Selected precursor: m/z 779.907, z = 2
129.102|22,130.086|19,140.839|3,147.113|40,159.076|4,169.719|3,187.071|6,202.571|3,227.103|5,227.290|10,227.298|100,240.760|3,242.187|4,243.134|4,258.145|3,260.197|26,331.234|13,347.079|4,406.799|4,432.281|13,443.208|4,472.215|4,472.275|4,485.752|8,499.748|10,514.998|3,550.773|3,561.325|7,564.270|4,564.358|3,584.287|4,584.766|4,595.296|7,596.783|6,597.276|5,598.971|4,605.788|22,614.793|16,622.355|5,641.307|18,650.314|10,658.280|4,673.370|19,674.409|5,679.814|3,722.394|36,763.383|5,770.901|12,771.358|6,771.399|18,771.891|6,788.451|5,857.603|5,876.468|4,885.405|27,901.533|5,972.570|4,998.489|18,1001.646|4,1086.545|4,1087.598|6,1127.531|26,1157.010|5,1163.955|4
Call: DAERDALNIETAIK (0.99)
Mods: none; Calculated mass: 1557.7999 Da; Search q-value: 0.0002; Observed mass: 1557.799 Da; Cleavage: one end was not made by the enzyme
Fragment matches: 129.102: y1-H2O; 130.086: y1-NH3; 147.113: y1; 159.076: a2; 187.071: b2; 242.187: y2-H2O; 243.134: int(IE); 260.197: y2; 331.234: y3; 432.281: y4; 443.208: b8++; 472.215: b4; 499.748: b9++; 561.325: y5; 564.270: b10++; 605.788: b11-H2O++; 614.793: b11++; 622.355: y11++; 641.307: b12-H2O++; 650.314: b12++; 658.280: b6; 674.409: y6; 722.394: y13++; 770.901: parent-H2O++; 771.358: b7; 771.399: parent-NH3++; 788.451: y7; 885.405: b8; 901.533: y8; 972.570: y9; 998.489: b9; 1087.598: y10; 1127.531: b10

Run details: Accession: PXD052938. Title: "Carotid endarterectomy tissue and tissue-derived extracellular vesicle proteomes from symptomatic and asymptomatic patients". Organism: Homo sapiens. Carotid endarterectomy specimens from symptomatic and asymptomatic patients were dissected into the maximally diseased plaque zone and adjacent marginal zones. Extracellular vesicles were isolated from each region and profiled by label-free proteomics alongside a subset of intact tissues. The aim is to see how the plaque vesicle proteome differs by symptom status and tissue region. Protein digestion was performed with trypsin. Acquisition details: instrument Orbitrap Exploris 480, fragmentation HCD.